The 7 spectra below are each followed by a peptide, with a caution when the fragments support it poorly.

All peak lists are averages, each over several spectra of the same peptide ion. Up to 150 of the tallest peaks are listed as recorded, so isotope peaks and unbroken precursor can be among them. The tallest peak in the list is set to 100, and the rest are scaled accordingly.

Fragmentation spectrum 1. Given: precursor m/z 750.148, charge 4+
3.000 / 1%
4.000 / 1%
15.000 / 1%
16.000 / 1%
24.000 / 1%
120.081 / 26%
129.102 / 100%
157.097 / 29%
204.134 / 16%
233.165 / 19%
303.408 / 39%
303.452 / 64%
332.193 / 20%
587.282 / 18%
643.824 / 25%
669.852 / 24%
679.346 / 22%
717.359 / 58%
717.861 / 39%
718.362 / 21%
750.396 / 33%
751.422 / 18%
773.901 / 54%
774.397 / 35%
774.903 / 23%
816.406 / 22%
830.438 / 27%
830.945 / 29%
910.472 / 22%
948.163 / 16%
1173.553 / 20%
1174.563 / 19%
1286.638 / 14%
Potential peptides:
1) GVLNDLAKQEGNVILFIDELHTM(ox)VGAGK [probable, 90%]
Modifications: oxidation on M23
From protein: Chaperone protein ClpB (clpB, P63284)
Protein positions: 261-288
Order taken from the database: G1-V2, L3-V13, D18-L20, T22-V24, G25-A26, G27-K28
Fragment matches:
- 129.102: a2
- 717.359: y13++
- 773.901: y14++
- 717.861: y13++ isotope
- 774.397: y14++ isotope
- 157.097: b2
- 830.945: y15++ isotope
- 830.438: y15++
- 120.081: Imm-F
- 643.824: y12++
- 669.852: b13++
- 774.903: y14++ 2nd isotope
- 816.406: y8
- 679.346: y7
- 718.362: y13++ 2nd isotope
- 1173.553: y11
- 332.193: y4
- 1174.563: y11 isotope
- 587.282: y11++
- 204.134: y2
- 1286.638: y12

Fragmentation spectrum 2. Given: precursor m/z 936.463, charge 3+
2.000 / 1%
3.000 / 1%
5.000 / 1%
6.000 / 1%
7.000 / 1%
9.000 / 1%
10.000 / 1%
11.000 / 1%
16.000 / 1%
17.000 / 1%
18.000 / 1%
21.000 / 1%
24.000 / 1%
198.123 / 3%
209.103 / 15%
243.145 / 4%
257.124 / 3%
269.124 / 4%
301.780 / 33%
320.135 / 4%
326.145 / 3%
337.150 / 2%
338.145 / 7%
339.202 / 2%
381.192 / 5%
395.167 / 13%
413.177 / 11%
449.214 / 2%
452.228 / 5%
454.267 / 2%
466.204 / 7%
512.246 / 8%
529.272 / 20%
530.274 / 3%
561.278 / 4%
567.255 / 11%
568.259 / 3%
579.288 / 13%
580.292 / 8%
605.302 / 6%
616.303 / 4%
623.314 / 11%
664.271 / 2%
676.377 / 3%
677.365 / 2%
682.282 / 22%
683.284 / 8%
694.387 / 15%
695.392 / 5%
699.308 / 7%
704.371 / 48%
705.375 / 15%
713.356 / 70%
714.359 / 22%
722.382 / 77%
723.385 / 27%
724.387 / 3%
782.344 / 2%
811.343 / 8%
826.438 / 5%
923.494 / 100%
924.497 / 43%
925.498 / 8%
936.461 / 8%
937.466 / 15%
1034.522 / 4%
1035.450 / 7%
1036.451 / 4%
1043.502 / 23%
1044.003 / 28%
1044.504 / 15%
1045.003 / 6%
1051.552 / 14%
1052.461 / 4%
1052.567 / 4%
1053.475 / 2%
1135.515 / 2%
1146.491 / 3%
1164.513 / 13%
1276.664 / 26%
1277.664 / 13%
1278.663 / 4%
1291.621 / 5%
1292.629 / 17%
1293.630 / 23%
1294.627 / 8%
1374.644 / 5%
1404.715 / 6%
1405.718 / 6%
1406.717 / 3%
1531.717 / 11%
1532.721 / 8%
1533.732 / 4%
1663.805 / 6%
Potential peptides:
1) GPGGGSPLVPPWADDQPQQPLPSPQER [secure, 99%]
Modifications: none
Order taken from the database: G1-G4, P7-L8, P10-D15, P17-Q18, P24-R27
Fragment matches:
- 923.494: y8
- 722.382: b9
- 713.356: y6
- 704.371: b9-H2O
- 924.497: y8 isotope
- 1044.003: y18++ isotope
- 723.385: b9 isotope
- 1276.664: y11
- 1043.502: y18++
- 682.282: int. PPWADD
- 714.359: y6 isotope
- 529.272: y4
- 694.387: a9
- 705.375: b9-H2O isotope
- 1044.504: y18++ 2nd isotope
- 1051.552: y9
- 1277.664: y11 isotope
- 395.167: b6-H2O
- 567.255: int. PPWAD
- 413.177: b6
- 623.314: b8
- 1531.717: b16
- 936.461: parent+++
- 1532.721: b16 isotope
- 925.498: y8 2nd isotope
- 683.284: int. PPWADD isotope
- 512.246: y4-NH3
- 1405.718: y12 isotope
- 1045.003: y18++ 3rd isotope
- 1404.715: y12
- 605.302: b8-H2O
- 381.192: int. PPW
- 452.228: int. PPWA
- 826.438: y7
- 695.392: a9 isotope
- 1052.567: y9 isotope
- 1278.663: y11 2nd isotope
- 1034.522: y9-NH3
- 1533.732: b16 2nd isotope
- 616.303: y5
- 269.124: b4
- 1406.717: y12 2nd isotope
- 326.145: b5
- 530.274: y4 isotope
- 724.387: b9 2nd isotope
- 257.124: int. QQ
- 568.259: int. PPWAD isotope
- 339.202: int. QPL

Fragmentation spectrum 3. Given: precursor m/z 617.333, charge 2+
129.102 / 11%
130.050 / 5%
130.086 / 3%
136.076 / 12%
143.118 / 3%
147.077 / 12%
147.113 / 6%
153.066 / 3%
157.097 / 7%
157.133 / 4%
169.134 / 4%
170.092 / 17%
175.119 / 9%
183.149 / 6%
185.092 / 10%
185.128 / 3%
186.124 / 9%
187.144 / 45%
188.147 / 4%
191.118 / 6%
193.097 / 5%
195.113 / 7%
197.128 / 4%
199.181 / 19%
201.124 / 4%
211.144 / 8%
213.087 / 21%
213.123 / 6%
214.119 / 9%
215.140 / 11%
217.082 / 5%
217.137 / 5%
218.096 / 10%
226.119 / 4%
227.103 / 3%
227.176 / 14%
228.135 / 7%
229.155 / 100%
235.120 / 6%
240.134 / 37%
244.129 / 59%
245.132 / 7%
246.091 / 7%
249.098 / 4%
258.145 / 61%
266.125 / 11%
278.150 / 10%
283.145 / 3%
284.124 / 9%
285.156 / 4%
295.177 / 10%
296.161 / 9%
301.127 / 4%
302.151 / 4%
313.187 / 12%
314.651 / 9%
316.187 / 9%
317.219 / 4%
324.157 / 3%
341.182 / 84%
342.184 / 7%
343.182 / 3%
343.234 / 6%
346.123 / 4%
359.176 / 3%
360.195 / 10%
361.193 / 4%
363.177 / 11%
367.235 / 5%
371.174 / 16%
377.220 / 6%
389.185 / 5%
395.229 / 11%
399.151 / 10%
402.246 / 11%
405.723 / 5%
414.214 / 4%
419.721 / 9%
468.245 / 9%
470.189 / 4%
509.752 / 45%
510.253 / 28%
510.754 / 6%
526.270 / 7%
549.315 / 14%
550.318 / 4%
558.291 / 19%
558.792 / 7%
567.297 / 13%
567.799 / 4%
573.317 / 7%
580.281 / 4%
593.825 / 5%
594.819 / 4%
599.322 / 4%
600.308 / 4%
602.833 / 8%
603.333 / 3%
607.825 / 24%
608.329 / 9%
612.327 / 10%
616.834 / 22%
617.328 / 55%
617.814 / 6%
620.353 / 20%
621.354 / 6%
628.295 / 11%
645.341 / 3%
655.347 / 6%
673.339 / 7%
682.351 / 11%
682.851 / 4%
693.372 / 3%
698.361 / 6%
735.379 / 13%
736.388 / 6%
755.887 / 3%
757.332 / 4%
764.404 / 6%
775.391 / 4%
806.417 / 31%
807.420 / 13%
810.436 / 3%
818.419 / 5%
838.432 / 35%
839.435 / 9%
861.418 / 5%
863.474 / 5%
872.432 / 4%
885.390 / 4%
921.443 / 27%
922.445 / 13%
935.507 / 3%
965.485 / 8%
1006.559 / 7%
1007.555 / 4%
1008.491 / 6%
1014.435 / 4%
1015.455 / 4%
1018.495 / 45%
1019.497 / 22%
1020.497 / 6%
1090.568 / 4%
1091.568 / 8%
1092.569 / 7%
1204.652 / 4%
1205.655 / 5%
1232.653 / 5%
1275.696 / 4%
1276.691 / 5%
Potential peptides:
1) GVN(deam)VVALYGGQR [probable, 90%]
Modifications: deamidation on N3
From protein: ATP-dependent RNA helicase DeaD (deaD, P0A9P6)
Protein positions: 103-114
Order taken from the database: G1-V2, N3-V4, Y8-G9, G10-Q11
Fragment matches:
- 244.129: a3
- 617.328: parent++
- 136.076: Imm-Y
- 129.102: a2
- 360.195: y3
- 175.119: y1
- 157.097: b2
- 245.132: a3 isotope
- 342.184: y3-H2O
- 764.404: y7
- 863.474: y8
- 361.193: y3 isotope
- 580.281: y5
- 343.182: y3-H2O isotope
- 693.372: y6

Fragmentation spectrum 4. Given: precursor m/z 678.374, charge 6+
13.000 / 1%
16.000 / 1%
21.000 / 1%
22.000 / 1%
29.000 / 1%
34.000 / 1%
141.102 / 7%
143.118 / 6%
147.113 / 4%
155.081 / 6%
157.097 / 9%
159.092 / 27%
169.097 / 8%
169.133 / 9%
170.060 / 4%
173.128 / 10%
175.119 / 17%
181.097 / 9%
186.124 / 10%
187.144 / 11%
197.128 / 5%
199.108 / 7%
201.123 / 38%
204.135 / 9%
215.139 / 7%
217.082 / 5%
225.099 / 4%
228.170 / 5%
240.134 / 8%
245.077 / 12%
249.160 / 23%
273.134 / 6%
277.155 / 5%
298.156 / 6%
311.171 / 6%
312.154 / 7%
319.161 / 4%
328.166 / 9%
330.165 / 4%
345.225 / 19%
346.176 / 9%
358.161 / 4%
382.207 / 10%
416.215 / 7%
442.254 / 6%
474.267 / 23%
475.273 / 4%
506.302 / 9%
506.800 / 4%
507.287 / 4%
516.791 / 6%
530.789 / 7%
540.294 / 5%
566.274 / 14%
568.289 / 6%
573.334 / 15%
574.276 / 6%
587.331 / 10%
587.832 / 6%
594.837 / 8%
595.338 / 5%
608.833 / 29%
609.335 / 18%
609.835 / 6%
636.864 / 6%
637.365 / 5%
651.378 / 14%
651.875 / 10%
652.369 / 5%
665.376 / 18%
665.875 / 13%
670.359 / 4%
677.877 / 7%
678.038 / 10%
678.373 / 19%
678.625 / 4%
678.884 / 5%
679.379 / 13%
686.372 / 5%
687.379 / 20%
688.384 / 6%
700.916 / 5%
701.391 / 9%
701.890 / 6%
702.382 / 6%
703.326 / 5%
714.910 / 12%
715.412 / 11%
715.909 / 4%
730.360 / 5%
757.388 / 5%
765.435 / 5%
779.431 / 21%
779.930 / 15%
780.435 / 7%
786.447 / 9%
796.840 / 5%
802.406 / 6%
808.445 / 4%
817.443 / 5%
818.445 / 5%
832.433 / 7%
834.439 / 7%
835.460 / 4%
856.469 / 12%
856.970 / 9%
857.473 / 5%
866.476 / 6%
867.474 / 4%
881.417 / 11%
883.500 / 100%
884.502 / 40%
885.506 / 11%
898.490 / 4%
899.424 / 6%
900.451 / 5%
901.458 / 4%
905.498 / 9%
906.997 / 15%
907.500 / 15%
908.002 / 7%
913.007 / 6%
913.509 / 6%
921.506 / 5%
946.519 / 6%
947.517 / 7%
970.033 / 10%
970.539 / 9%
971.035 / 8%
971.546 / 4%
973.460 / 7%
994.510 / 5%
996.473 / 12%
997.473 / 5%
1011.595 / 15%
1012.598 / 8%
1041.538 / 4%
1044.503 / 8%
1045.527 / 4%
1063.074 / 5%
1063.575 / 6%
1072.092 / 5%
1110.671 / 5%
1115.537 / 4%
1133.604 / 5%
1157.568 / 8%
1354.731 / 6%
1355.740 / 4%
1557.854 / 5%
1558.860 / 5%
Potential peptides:
1) GVVTRFGKFSHLVEPGLNWKPTFIDEVKPVNVEAVR [secure, 99%]
Modifications: none
From protein: Modulator of FtsH protease HflK (hflK, P0ABC7)
Protein positions: 106-141
Order taken from the database: G1-V2, V3-H11, P15-G16, P21-I24, D25-E26, A34-V35
Fragment matches:
- 883.500: y8
- 884.502: y8 isotope
- 201.123: int. VT
- 608.833: b11++
- 159.092: Imm-W
- 474.267: y4
- 779.431: b14++
- 687.379: y6
- 678.373: parent^6
- 345.225: y3
- 665.376: b12++
- 609.335: b11++ isotope
- 175.119: y1
- 1011.595: y9
- 906.997: y16++
- 779.930: b14++ isotope
- 573.334: y5
- 907.500: y16++ isotope
- 665.875: b12++ isotope
- 856.469: b16++
- 245.077: int. DE
- 714.910: b13++
- 715.412: b13++ isotope
- 885.506: y8 2nd isotope
- 382.207: int. PGLN
- 173.128: int. VT-CO
- 186.124: int. GK
- 970.033: b18++
- 786.447: y7
- 970.539: b18++ isotope
- 328.166: int. PTF-H2O
- 181.097: int. PT-H2O
- 157.097: b2
- 346.176: int. PTF
- 856.970: b16++ isotope
- 169.133: int. PV-CO
- 506.302: y9++
- 1012.598: y9 isotope
- 971.035: b18++ 2nd isotope
- 199.108: int. PT
- 780.435: b14++ 2nd isotope
- 908.002: y16++ 2nd isotope
- 155.081: int. PG
- 609.835: b11++ 2nd isotope
- 913.007: b17++
- 568.289: int. PGLNW
- 442.254: y8++
- 1063.575: b19++ isotope
- 1354.731: y12
- 688.384: y6 isotope
- 311.171: int. PVN
- 913.509: b17++ isotope
- 866.476: y8-NH3
- 1557.854: b14
- 217.082: int. DE-CO
- 197.128: int. PV
- 1110.671: y10
- 228.170: a3
- 1063.074: b19++
- 703.326: int. PTFIDE
- 857.473: b16++ 2nd isotope
- 1558.860: b14 isotope
- 358.161: int. IDE
- 715.909: b13++ 2nd isotope
- 971.546: b18++ 3rd isotope
- 506.800: y9++ isotope
- 475.273: y4 isotope
- 867.474: y8-NH3 isotope
- 670.359: y6-NH3
- 898.490: y16-NH3++
- 225.099: int. SH
- 1355.740: parent+++

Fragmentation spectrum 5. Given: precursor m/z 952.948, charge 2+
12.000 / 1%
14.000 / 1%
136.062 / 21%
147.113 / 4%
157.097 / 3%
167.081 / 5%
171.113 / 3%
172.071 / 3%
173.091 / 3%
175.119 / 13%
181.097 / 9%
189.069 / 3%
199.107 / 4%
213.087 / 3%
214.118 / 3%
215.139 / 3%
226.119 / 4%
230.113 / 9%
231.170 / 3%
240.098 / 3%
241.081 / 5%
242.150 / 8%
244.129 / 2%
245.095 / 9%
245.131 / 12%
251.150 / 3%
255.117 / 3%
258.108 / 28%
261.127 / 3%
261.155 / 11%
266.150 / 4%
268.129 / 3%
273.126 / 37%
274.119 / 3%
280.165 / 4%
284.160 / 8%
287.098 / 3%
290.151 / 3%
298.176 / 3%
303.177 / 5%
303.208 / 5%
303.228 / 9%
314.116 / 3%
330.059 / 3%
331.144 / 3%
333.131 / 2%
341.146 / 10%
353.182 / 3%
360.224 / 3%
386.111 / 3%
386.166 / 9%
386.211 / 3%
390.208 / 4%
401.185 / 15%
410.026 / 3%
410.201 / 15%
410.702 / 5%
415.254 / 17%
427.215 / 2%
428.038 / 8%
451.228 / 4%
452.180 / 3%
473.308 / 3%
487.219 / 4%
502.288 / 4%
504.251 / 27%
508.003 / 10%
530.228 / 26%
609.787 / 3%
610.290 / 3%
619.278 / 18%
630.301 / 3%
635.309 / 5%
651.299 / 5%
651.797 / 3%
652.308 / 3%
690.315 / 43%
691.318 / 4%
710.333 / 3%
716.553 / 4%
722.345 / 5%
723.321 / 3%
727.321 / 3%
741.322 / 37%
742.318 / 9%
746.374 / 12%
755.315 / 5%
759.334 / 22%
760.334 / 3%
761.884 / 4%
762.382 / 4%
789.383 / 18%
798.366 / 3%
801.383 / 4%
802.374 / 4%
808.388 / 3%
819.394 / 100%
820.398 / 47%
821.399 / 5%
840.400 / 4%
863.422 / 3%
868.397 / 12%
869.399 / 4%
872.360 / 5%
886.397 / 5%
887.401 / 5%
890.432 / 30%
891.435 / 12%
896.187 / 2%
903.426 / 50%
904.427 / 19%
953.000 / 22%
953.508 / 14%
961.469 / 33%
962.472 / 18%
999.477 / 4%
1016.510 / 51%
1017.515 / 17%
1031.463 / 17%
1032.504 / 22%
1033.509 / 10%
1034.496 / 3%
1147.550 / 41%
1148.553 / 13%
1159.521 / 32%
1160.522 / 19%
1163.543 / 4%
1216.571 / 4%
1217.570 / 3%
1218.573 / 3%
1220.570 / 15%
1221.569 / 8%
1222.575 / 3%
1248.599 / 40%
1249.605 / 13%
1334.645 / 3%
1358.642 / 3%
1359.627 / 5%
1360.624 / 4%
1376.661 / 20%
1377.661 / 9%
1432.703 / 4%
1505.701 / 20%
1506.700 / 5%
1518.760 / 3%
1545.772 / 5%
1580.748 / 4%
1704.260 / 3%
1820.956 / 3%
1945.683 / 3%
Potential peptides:
1) GNDMISHLYQPM(ox)SPSVL [probable, 90%]
Modifications: oxidation on M12
From protein: Phosphoenolpyruvate-protein phosphotransferase (ptsI, P08839)
Protein positions: 466-482
Order taken from the database: G1-N2, M4-H7, P11-M12, P14-S15
Fragment matches:
- 1159.521: b10
- 1160.522: b10 isotope
- 415.254: y4
- 1031.463: b9
- 868.397: b8
- 746.374: y7
- 887.401: b16++
- 755.315: b7
- 801.383: y14-NH3++
- 840.400: a8
- 869.399: b8 isotope
- 502.288: y5
- 231.170: y2
- 287.098: b3
- 727.321: a7
- 172.071: b2

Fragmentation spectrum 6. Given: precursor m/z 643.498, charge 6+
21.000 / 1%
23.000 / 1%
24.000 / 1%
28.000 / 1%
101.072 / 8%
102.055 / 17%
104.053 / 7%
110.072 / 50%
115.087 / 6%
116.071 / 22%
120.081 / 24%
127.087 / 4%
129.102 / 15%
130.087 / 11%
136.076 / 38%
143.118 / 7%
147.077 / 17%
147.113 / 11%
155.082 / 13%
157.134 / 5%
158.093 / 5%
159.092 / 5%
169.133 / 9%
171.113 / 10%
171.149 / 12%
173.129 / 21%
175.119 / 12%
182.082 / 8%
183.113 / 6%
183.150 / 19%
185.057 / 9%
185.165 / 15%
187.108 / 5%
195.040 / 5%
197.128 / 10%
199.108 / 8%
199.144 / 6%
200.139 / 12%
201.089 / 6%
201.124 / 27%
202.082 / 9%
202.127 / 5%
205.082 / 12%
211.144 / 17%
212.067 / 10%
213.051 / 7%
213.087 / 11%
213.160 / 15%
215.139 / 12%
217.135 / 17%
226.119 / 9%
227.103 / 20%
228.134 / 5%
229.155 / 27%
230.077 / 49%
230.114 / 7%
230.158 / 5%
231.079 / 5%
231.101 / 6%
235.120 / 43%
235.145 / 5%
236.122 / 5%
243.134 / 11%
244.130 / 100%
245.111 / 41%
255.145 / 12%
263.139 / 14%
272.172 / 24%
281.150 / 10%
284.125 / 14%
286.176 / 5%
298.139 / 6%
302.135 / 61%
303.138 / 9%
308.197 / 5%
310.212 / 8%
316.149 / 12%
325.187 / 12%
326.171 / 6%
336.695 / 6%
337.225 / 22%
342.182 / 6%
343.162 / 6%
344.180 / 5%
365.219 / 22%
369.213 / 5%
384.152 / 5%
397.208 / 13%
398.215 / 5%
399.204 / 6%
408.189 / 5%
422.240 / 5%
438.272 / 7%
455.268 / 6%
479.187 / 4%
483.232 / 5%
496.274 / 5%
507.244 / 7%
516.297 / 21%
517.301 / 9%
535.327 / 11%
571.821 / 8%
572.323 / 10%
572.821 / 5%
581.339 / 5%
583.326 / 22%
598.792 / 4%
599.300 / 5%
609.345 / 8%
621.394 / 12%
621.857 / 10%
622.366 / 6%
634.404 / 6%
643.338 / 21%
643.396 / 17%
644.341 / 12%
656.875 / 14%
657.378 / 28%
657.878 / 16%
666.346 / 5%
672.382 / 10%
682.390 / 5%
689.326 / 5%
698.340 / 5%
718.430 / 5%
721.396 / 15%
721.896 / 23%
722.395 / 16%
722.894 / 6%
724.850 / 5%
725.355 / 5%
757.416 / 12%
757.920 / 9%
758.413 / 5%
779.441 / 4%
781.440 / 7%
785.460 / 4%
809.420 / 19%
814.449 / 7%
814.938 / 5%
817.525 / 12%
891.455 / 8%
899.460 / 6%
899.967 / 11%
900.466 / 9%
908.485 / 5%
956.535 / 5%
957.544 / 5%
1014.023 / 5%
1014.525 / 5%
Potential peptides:
1) HPTFVEGDIRNEALM(ox)TEILHDHAIDTVIHFAGLK [uncertain, 60%]
2) ISFLTEESAVTLDFHREQPDVPQHASYTVLRNR [outside chance, 15%]
The evidence is split between these peptides.
Fragment matches for the first candidate:
- 110.072: Imm-H
- 235.120: b2
- 120.081: Imm-F
- 102.055: Imm-E
- 129.102: y1-H2O
- 535.327: y5
- 147.113: y1
- 130.087: y1-NH3
- 672.382: y6
- 104.053: Imm-M
- 336.695: y6++
- 698.340: b12++
- 724.850: b13-H2O++
- 725.355: b13-H2O++ isotope
- 236.122: b2 isotope
- 483.232: b4
- 689.326: b12-H2O++
- 785.460: y7

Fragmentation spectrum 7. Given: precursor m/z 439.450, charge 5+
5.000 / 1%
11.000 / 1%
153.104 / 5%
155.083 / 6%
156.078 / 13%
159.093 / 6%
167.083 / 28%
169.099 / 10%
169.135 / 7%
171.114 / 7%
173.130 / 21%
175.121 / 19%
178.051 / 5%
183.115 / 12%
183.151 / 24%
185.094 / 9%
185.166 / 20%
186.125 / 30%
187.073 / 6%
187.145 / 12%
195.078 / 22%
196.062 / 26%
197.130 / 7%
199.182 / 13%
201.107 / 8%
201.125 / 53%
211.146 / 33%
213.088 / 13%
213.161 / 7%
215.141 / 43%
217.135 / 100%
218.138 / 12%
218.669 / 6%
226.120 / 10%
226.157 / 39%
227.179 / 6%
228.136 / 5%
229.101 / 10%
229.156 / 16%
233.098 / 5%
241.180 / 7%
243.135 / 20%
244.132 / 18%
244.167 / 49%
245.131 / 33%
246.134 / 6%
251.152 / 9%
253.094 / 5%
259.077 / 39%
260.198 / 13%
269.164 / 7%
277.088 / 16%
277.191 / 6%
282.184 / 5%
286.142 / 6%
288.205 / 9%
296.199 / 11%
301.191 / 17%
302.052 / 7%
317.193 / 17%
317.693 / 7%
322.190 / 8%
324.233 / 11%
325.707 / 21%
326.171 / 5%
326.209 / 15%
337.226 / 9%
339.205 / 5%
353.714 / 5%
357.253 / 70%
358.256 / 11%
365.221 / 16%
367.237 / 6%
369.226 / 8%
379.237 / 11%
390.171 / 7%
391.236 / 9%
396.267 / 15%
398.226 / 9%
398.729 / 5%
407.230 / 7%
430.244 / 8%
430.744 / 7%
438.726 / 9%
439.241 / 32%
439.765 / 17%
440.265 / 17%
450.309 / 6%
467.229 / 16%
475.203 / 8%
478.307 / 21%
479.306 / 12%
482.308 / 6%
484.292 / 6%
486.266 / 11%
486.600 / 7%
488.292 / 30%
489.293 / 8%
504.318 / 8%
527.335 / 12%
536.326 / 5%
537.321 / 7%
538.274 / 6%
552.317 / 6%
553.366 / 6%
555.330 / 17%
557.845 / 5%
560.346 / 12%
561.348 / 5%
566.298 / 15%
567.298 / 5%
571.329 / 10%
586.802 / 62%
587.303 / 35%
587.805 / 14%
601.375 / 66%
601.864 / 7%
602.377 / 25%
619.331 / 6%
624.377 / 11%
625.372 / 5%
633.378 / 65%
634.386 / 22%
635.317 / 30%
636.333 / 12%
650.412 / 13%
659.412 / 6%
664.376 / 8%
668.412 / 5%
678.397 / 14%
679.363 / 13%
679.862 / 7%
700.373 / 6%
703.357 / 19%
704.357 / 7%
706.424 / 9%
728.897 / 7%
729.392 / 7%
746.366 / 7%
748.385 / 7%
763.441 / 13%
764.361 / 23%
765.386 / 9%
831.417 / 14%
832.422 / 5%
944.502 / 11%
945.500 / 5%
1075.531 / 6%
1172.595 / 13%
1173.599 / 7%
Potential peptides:
1) GKPLLDIVGKPMIQHVYER [secure, 99%]
Modifications: none
Order taken from the database: G1-K2, P3-L4, L5-D6, G9-K10, Y17-E18
Fragment matches:
- 586.802: y9++
- 587.303: y9++ isotope
- 186.125: b2
- 175.121: y1
- 703.357: y5
- 467.229: y3
- 396.267: b4
- 566.298: y4
- 587.805: y9++ 2nd isotope
- 831.417: y6
- 679.363: y11++
- 1172.595: y9
- 624.377: b6
- 486.266: y12+++
- 944.502: y7
- 379.237: b4-NH3
- 169.099: b2-NH3
- 704.357: y5 isotope
- 1173.599: y9 isotope
- 679.862: y11++ isotope
- 728.897: y12++
- 729.392: y12++ isotope
- 486.600: y12+++ isotope
- 538.274: y8++
- 832.422: y6 isotope
- 567.298: y4 isotope
- 625.372: b12++
- 945.500: y7 isotope

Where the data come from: Sample organism: Escherichia coli. Fragment ions were generated by HCD.